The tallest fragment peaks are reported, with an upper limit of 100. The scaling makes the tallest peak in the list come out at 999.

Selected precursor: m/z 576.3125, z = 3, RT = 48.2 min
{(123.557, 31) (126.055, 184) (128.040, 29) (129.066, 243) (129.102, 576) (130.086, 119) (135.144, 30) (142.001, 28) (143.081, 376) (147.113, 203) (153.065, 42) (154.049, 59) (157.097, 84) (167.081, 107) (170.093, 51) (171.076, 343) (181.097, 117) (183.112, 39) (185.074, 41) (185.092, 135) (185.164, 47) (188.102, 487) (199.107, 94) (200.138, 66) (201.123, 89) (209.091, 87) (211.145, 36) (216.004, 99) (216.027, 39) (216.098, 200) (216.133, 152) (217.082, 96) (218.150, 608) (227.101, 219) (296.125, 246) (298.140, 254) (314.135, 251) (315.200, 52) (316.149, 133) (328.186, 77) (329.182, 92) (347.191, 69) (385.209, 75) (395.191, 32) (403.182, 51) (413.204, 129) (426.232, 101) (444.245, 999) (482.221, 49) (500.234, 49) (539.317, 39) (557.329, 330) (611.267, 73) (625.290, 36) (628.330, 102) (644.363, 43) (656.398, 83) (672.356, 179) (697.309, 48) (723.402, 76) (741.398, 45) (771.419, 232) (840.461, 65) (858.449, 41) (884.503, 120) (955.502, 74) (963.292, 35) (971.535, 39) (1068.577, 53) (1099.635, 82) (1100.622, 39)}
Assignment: NTPSEVSKIVDIPEAK, 99%
Formula: C75H127N19O27 | Calculated monoisotopic mass: 1725.9149 Da | Mass error: +0.5 ppm | Cleavages seen: 10 of 15 | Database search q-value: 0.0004 | Neutral mass: 1725.916 Da
Ion assignments: 129.102: y(1)-H2O, 130.086: y(1)-NH3, 147.113: y(1), 157.097: int. PS-CO, 167.081: int. PS-H2O, 181.097: int. TP-H2O, 185.092: int. PS, 188.102: a(2), 199.107: int. TP, 200.138: y(2)-H2O, 201.123: y(2)-NH3, 209.091: int. PE-H2O, 211.145: int. IP, 216.098: b(2), 216.133: int. SK, 217.082: int. SE, 218.150: y(2), 227.101: int. PE, 296.125: b(3)-NH3, 298.140: int. PEA, 314.135: int. PSE, 315.200: int. VSK, 316.149: int. SEV, 328.186: int. IVD, 329.182: y(3)-H2O, 347.191: y(3), 403.182: int. SEVS, 413.204: b(8)-H2O²⁺, 426.232: y(4)-H2O, 444.245: y(4), 500.234: int. PSEVS, 539.317: y(5)-H2O, 557.329: y(5), 611.267: b(6)-NH3, 628.330: int. PSEVSK, 672.356: y(6), 697.309: b(7)-H2O, 771.419: y(7), 884.503: y(8), 1099.635: y(10)

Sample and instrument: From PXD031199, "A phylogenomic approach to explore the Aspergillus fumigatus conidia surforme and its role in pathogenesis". Conditions of this sample: material: conidial surface peptides (trypsin shaving); medium: potato dextrose agar. Digest: trypsin. Instrument: Q Exactive HF.